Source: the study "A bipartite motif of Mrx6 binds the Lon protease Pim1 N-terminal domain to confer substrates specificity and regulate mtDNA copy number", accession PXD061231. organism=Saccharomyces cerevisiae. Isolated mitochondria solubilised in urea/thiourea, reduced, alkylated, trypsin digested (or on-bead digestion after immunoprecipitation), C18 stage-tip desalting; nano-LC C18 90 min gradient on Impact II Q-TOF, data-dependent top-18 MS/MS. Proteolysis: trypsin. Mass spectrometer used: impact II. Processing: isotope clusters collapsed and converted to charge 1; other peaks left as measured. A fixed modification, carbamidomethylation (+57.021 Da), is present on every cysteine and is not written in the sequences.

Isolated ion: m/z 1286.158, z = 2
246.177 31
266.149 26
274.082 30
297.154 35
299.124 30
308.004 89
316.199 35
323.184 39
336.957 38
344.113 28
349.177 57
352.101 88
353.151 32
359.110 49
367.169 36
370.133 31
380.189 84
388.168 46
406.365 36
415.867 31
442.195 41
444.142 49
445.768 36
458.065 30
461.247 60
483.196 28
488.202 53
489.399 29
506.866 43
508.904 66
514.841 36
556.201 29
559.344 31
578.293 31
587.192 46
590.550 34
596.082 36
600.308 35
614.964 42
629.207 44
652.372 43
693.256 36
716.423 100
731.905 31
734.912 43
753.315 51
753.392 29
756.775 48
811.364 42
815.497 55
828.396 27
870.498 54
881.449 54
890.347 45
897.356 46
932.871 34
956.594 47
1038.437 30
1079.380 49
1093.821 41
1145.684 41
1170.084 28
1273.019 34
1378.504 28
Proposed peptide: SIGPPDGGDGGAGGSVYIQAVAGLGSLAK - 60%
Precursor neutral mass: 2570.301 Da
Interpreted peaks: 716.42 [y8], 815.50 [y9], 1038.44 [b13]